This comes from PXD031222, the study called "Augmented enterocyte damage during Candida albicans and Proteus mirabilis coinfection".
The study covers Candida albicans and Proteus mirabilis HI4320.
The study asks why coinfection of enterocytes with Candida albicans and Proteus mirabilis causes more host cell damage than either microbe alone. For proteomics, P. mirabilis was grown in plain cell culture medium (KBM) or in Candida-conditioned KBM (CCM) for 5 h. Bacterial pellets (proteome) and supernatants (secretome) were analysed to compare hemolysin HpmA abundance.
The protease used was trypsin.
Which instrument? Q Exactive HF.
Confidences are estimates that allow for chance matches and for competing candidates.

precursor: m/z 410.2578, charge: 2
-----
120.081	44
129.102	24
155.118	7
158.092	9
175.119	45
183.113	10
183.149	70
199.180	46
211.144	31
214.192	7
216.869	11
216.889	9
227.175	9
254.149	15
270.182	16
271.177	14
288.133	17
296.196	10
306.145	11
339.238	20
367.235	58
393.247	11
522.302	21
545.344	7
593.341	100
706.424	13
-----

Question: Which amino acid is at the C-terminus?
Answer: R, arginine.

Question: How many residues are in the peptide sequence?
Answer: Its length is 7 residues.

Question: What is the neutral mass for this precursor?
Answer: 818.501 Da, i.e. (m/z − 1.00728) × 2.

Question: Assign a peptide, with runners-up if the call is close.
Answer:
1. LIASFLR	0.98

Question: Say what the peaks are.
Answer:
175.119,y1
522.302,y4
593.341,y5
706.424,y6
227.175,b2
158.092,y1-NH3
271.177,y2-NH3
367.235,b4-H2O
199.180,a2
288.133,internal ASF-H2O
306.145,internal ASF
120.081,immonium F

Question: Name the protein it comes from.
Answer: Guanosine-5'-triphosphate,3'-diphosphate pyrophosphatase (gppA, B4F1V2, Proteus mirabilis), residues 396 to 402.

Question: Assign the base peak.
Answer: It is y5 at m/z 593.341: the last 5 residues (ASFLR), charge 1+.

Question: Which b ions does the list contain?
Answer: b2.

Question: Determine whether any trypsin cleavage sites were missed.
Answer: None were missed.